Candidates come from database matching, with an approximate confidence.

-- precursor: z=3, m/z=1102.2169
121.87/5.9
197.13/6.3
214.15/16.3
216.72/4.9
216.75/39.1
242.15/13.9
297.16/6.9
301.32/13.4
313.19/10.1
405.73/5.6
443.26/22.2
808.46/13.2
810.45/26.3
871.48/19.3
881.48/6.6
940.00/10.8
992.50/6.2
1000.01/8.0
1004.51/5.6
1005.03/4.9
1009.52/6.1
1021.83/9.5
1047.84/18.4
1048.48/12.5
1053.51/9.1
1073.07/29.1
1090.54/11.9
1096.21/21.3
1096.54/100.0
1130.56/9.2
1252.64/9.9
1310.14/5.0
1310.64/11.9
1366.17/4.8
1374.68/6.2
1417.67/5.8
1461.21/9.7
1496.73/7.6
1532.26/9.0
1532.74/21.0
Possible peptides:
- QLAASSQDMIDHEHPESTRLTIRQAQVDK - 90%
Formula: C137H226N44O49S; Calculated mass: 3303.6266 Da; Precursor mass error: +0.7 ppm; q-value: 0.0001; Protein match: Spectrin beta chain (Sptbn2, Q68FG2); Residues: 1646-1674
Peaks accounted for:
| m/z | ion |
|---|---|
| 1096.54 | precursor-NH3+++ |
| 1073.07 | y_18++ |
| 1096.21 | precursor-H2O+++ |
| 871.48 | y_15++ |
| 214.15 | a_2 |
| 242.15 | b_2 |
| 1310.64 | y_22++ isotope |
| 940.00 | y_16++ |
| 313.19 | b_3 |
| 1252.64 | y_21++ |
| 1461.21 | y_25++ |
| 1021.83 | y_27+++ |
| 1130.56 | y_19++ |
| 1532.26 | y_27++ |
| 1496.73 | y_26++ |
| 1417.67 | y_24++ |
| 1310.14 | y_22++ |

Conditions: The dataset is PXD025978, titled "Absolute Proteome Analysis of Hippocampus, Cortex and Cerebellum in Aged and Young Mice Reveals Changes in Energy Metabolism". Sample species: Mus musculus. Recorded for this sample: strain: C57BL/10J; extract: SDS lysate, MED FASP LysC and trypsin digest. Enzymatic digestion was performed using trypsin. Spectra were recorded on Q Exactive HF using HCD fragmentation.